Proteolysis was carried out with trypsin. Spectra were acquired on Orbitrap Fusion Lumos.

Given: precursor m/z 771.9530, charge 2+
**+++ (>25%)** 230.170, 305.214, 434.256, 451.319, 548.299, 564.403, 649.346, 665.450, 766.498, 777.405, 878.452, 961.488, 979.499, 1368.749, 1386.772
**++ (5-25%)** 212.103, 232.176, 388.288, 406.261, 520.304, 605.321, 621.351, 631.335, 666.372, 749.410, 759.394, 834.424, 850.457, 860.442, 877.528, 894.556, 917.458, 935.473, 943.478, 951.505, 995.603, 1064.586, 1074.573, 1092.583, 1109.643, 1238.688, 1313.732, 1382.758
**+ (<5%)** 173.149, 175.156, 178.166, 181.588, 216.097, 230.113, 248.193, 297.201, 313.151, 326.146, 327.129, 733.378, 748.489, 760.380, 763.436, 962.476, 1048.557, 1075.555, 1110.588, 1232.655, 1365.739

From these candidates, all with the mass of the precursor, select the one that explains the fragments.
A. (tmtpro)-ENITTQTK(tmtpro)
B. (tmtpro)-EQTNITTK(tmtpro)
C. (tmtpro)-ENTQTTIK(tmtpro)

Answer: C
Count of matched b and y ions: 6 for A, 6 for B and 14 for C.

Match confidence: very strong, 99%
Annotation: 212.103 int(TQ-H2O) | 216.097 int(NT) | 230.113 int(TQ) | 305.214 intact tag | 406.261 a1 | 434.256 b1 | 451.319 y1 | 520.304 a2 | 548.299 b2 | 564.403 y2 | 621.351 a3 | 631.335 b3-H2O | 649.346 b3 | 665.450 y3 | 748.489 y4-H2O | 749.410 a4 | 759.394 b4-H2O | 760.380 b4-NH3 | 763.436 precursor-NH3++ | 766.498 y4 | 777.405 b4 | 850.457 a5 | 860.442 b5-H2O | 877.528 y5-NH3 | 878.452 b5 | 894.556 y5 | 951.505 a6 | 961.488 b6-H2O | 962.476 b6-NH3 | 979.499 b6 | 995.603 y6 | 1064.586 a7 | 1074.573 b7-H2O | 1075.555 b7-NH3 | 1092.583 b7 | 1109.643 y7